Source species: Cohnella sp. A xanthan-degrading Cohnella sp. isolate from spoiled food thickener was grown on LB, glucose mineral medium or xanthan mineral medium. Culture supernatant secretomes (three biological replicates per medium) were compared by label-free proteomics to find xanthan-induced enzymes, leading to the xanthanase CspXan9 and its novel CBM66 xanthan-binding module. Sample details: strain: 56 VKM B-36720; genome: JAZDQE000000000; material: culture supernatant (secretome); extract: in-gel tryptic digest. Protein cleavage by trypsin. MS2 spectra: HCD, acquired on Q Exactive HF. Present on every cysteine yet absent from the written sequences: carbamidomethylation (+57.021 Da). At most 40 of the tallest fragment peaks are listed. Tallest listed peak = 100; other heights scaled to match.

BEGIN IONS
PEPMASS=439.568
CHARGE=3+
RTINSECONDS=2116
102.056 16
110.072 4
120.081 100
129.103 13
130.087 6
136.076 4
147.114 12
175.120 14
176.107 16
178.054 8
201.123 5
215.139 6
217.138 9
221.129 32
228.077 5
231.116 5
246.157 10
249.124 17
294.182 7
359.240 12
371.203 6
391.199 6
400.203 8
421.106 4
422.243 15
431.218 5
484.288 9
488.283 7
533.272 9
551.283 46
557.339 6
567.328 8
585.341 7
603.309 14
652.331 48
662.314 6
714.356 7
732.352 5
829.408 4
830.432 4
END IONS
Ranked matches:
#1 VRDLTEDELAR (0.99)
Formula: C54H93N17O21
Theoretical neutral mass: 1315.6732 Da
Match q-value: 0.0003
Order not fixed by the main ion series: V1-D3
Peaks accounted for: 102.06 immonium E; 175.12 y1; 246.16 y2; 359.24 y3; 371.20 b3; 484.29 b4; 488.28 y4; 557.34 a5; 567.33 b5-H2O; 585.34 b5; 603.31 y5; 732.35 y6; 829.41 b7